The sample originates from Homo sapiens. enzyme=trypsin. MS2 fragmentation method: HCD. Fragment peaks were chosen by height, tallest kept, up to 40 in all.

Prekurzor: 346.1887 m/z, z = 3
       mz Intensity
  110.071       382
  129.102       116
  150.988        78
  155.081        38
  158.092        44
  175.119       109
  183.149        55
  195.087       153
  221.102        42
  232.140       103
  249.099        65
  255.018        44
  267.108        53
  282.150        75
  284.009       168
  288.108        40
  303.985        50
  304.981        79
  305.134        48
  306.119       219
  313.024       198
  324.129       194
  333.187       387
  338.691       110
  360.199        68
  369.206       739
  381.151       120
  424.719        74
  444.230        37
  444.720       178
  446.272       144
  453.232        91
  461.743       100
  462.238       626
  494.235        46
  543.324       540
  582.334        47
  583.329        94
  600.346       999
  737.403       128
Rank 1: LGQ(+0.98)HGPLTGR
Posterior probability: 0.99
Calculated monoisotopic mass: 1035.5461 Da | Mass error: -1.8 ppm | Intensity explained: 74% | Protein: Zinc transporter ZIP5 (SLC39A5, Q6ZMH5) | Location: 75-84 | Protein's organism: Homo sapiens | Measured neutral mass: 1035.544 Da
Ion assignments:
600.346,y6
369.206,y7++
462.238,y9++
543.324,y5
333.187,y3
110.071,imm. H
324.129,internal GQ(+0.98)H
195.087,internal HG
446.272,y4
737.403,y7
381.151,internal GQ(+0.98)HG
175.119,y1
232.140,y2
453.232,y9-H2O++
424.719,y8-H2O++
360.199,y7-H2O++
267.108,internal Q(+0.98)H
582.334,y6-H2O
494.235,b5
158.092,y1-NH3
155.081,internal GP